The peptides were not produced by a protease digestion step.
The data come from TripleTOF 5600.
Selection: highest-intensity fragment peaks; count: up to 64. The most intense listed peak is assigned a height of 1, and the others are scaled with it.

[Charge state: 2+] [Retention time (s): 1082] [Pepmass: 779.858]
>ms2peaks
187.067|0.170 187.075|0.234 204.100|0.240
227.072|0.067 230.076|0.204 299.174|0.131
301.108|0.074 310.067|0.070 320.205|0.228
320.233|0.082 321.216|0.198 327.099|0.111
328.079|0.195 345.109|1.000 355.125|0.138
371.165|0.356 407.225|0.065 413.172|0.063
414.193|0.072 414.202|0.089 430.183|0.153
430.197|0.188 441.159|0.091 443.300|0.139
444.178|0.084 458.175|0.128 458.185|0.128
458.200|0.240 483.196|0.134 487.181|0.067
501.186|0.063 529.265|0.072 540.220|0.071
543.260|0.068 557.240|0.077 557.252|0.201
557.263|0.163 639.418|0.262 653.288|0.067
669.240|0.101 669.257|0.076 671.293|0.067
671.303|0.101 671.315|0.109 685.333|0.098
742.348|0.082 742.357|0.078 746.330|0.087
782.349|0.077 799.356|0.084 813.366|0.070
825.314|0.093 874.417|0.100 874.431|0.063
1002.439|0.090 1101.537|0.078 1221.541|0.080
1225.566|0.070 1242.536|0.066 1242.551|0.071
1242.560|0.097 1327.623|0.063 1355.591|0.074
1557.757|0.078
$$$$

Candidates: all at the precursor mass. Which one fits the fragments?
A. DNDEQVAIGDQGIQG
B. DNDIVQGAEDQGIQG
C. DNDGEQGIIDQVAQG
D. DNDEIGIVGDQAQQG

Selected: B, DNDIVQGAEDQGIQG.

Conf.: near certain
Fragment ions: 187.075 is y2-NH3; 204.100 is y2; 230.076 is b2; 299.174 is y3-H2O; 327.099 is b3-H2O; 328.079 is b3-NH3; 345.109 is b3; 414.202 is internal-DQGI; 430.197 is a4; 441.159 is b4-NH3; 444.178 is internal-AEDQ; 458.185 is b4; 529.265 is a5; 540.220 is b5-NH3; 557.252 is b5; 685.333 is b6; 742.348 is b7; 746.330 is y7; 799.356 is y8-H2O; 813.366 is b8; 874.417 is y9; 1002.439 is y10; 1101.537 is y11; 1242.536 is b12; 1327.623 is a13; 1355.591 is b13